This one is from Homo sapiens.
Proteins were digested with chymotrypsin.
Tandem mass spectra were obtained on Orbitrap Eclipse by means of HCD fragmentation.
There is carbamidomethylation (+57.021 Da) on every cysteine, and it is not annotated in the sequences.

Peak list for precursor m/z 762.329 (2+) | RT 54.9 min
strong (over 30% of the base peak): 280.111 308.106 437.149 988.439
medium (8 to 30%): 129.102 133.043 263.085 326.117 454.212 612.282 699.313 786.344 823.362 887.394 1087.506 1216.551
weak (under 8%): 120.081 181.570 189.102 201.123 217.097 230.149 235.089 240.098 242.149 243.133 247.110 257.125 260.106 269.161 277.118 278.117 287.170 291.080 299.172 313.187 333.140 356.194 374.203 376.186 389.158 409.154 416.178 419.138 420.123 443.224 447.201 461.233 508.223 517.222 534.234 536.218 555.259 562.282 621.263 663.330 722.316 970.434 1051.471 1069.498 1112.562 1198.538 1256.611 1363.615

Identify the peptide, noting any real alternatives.
CFEVTTSSGTKCF
Match confidence: 99%
Also possible: none close

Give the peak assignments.
m/z 120.081: Imm-F
m/z 133.043: a1
m/z 201.123: internal VT
m/z 230.149: internal TK
m/z 269.161: internal GTK-H2O
m/z 277.118: internal FE
m/z 280.111: a2
m/z 287.170: internal GTK
m/z 308.106: b2
m/z 326.117: y2
m/z 333.140: internal TSSG
m/z 374.203: internal SGTK
m/z 376.186: internal FEV
m/z 409.154: a3
m/z 419.138: b3-H2O
m/z 437.149: b3
m/z 447.201: internal GTKC
m/z 454.212: y3
m/z 508.223: a4
m/z 536.218: b4
m/z 555.259: y4
m/z 612.282: y5
m/z 699.313: y6
m/z 786.344: y7
m/z 887.394: y8
m/z 970.434: y9-H2O
m/z 988.439: y9
m/z 1069.498: y10-H2O
m/z 1087.506: y10
m/z 1198.538: b11
m/z 1216.551: y11
m/z 1363.615: y12